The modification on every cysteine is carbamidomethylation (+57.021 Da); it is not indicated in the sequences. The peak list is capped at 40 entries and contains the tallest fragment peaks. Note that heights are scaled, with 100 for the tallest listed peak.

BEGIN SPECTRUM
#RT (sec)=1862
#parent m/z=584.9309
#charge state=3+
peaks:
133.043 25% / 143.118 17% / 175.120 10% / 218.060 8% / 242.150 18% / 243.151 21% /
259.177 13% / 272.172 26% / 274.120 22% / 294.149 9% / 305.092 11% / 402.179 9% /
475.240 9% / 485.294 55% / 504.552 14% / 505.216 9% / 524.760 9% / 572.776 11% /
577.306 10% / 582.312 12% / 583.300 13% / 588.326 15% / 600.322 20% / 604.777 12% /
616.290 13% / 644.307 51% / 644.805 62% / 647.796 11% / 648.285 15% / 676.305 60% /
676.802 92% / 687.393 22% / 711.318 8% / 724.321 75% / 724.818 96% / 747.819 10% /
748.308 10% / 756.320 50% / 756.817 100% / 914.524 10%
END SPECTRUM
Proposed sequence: AGICGSCAM[Oxidation]MVNGRPR
P(correct): 50%
Other candidates: AGICGSCAMM[Oxidation]VNGRPR, probability 35%
These differ only in where the modification sits.
Source protein: Fumarate reductase iron-sulfur subunit (frdB, O06914)
Explained peaks for the leading candidate: [(133.043, "immonium C(cam)"), (175.120, "y1"), (242.150, "b3"), (243.151, "y4^2"), (272.172, "y2"), (305.092, "CGS internal"), (402.179, "b4"), (485.294, "y4"), (504.552, "y13^3"), (582.312, "y5-NH3"), (644.307, "y12-CH4SO^2"), (644.805, "y12-CH4SO^2+i"), (647.796, "y11^2"), (676.305, "y12^2"), (676.802, "y12^2+i"), (724.321, "y13-CH4SO^2"), (724.818, "y13-CH4SO^2+i"), (756.320, "y13^2")]

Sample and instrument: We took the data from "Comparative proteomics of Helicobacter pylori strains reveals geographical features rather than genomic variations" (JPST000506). Conditions of this sample: organism: Helicobacter pylori. Digestion protease: trypsin.